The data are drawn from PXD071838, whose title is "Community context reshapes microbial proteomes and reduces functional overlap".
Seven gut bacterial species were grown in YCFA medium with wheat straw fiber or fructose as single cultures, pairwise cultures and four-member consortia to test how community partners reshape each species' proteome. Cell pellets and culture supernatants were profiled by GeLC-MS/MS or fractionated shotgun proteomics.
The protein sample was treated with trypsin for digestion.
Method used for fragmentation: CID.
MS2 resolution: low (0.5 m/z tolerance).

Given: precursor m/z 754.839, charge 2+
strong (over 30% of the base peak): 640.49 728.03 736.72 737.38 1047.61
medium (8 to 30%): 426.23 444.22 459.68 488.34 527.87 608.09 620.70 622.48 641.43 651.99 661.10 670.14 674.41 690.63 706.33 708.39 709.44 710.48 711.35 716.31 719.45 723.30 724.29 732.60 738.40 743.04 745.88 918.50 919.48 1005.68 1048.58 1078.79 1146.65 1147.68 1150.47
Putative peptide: STSSVEDEDAELAR (0.99)
Modifications: none | Elemental formula: C59H97N17O29 | Explained intensity: 32% | Backbone bonds with an ion: 8 of 13 | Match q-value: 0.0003 | Source protein: Translation initiation factor IF-2 (infB, A0A1M6CDV7) | Protein positions: 35-48 | Taxon: Butyrivibrio fibrisolvens | Neutral mass: 1507.663 Da | Stretches of unproven order: S1-T2, D9-A10, L12-R14
Annotated peaks: 444.22: b5-H2O; 488.34: y4; 661.10: y12++; 674.41: y6; 706.33: b7; 745.88: precursor-H2O++; 918.50: y8; 919.48: y8 M+1; 1047.61: y9; 1048.58: y9 M+1; 1146.65: y10; 1147.68: y10 M+1; 1150.47: b11